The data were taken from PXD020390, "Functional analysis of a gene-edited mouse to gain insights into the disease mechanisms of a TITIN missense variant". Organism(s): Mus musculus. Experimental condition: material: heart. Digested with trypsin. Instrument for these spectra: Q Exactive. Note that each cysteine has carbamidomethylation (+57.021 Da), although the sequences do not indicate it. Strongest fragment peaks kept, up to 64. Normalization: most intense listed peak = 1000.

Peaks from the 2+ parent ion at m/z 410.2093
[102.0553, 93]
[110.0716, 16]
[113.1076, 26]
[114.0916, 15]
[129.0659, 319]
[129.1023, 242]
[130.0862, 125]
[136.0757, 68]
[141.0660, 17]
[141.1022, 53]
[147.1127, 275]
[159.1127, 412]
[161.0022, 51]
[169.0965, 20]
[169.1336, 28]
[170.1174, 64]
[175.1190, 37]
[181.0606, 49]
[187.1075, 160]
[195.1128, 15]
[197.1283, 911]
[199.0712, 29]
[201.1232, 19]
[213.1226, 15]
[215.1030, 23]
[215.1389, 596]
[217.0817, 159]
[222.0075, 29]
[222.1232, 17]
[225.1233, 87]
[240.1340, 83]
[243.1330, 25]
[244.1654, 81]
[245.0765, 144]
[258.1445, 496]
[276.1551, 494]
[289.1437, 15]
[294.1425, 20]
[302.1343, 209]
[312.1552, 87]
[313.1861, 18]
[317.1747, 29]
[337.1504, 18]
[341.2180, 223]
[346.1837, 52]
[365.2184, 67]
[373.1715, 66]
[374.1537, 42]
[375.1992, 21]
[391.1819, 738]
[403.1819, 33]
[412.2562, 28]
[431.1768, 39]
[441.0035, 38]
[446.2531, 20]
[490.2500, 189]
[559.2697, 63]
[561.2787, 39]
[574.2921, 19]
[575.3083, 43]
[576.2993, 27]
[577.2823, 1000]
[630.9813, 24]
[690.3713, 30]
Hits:
- EISVDEK [99%]
Modified residues: none
Chemical formula: C34H58N8O15
Monoisotopic mass: 818.4022 Da
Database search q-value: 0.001
Protein: Myomesin-1 (Myom1, Q62234)
Protein positions: 1379-1385
Taxon: Mus musculus
Precursor neutral mass: 818.404 Da
Order not fixed by the main ion series: none
Annotated peaks:
- 102.0553: a1
- 129.1023: y1-H2O
- 130.0862: y1-NH3
- 147.1127: y1
- 159.1127: internal-SV-CO
- 169.0965: internal-SV-H2O
- 187.1075: internal-SV
- 201.1232: internal-IS
- 215.1030: internal-VD
- 215.1389: a2
- 217.0817: internal-DE-CO
- 225.1233: b2-H2O
- 243.1330: b2
- 245.0765: internal-DE
- 258.1445: y2-H2O
- 276.1551: y2
- 289.1437: y5(2+)
- 302.1343: internal-SVD
- 312.1552: b3-H2O
- 373.1715: y3-H2O
- 374.1537: y3-NH3
- 391.1819: y3
- 431.1768: internal-SVDE
- 490.2500: y4
- 559.2697: y5-H2O
- 577.2823: y5
- 690.3713: y6